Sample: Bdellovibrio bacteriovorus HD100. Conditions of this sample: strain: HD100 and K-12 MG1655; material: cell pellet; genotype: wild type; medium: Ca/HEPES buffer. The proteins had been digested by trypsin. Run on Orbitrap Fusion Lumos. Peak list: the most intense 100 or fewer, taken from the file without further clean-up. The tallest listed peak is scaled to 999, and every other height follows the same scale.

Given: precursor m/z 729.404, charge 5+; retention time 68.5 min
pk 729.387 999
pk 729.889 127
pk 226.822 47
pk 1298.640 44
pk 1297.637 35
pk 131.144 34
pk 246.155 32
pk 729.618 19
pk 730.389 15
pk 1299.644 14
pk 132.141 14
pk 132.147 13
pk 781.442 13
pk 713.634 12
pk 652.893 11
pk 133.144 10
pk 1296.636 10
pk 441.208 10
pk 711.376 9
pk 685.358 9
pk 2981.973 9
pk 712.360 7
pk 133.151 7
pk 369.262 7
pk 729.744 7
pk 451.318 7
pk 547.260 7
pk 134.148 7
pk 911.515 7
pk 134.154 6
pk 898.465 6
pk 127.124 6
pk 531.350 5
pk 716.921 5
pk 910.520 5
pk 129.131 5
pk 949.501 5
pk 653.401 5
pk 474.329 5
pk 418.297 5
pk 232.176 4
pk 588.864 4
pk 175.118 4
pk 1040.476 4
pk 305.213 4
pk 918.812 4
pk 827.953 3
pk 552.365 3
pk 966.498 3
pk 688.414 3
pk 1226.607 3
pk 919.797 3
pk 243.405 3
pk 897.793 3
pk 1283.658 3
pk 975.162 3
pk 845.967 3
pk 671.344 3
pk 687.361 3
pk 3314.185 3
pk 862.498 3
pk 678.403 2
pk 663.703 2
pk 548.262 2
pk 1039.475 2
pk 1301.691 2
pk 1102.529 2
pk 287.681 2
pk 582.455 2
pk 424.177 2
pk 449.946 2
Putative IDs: {"[+304.2071]-K[+304.2071]PLNDQAGELANENADK[+304.2071]DYASLVVR": "fairly high, 90%"}
Formula: C140[13C]21H263N37[15N]6O51 | Bonds covered: 11 of 24 | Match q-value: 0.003 | From protein: Cell wall-binding protein associated metalloendopeptidase (Bd0398, Q6MQR2) | Position in protein: 150-174 | Observed mass: 3641.984 Da | Order taken from the database: P2-L3, L10-A11, N12-E13, N14-V24
Annotation:
- reporter ion, 127.124
- reporter ion, 129.131
- reporter ion, 131.144
- reporter ion, 132.141
- reporter ion, 132.147
- reporter ion, 133.144
- reporter ion, 133.151
- reporter ion, 134.148
- reporter ion, 134.154
- y1, 175.118
- whole tag, 305.213
- b1++, 369.262
- b3++, 474.329
- b4++, 531.350
- b5++, 588.864
- b6++, 652.893
- b7++, 688.414
- b8++, 716.921
- b9++, 781.442
- y12++, 827.953
- y14++, 949.501